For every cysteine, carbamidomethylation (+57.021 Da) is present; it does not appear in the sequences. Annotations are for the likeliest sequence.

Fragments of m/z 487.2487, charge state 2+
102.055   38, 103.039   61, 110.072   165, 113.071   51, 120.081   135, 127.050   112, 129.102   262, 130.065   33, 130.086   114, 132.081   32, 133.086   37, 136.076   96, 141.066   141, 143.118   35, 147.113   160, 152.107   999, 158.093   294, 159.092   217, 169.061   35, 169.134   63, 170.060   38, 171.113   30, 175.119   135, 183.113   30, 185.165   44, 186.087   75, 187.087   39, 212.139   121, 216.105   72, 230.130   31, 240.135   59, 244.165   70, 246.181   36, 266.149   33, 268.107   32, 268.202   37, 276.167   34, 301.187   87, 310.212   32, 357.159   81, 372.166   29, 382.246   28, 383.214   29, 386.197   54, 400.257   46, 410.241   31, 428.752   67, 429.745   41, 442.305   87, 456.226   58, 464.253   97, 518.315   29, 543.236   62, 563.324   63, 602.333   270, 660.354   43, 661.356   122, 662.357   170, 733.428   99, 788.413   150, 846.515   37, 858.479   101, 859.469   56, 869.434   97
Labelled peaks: 147.11 = y1, 246.18 = y2, 442.31 = y3, 602.33 = y4, 788.41 = y5, 186.09 = b2, 372.17 = b3, 129.10 = y1-H2O, 130.09 = y1-NH3, 386.20 = y5-NH3++, 169.06 = b2-NH3, 158.09 = a2, 456.23 = internal-CK[Crotonyl]V, 543.24 = internal-WCK[Crotonyl], 159.09 = immonium W
Leading candidate: NAWCK[Crotonyl]VK (high, 99%)
Modifications: crotonylation on K5
Calculated mass: 972.4851 Da
Precursor mass error: -2.3 ppm
Explained intensity: 31%
Bonds covered: 5 of 6
Stretches of unproven order: N1-A2

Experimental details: Derived from Escherichia coli. Protein digestion was performed with trypsin. Instrument: Q Exactive, HCD.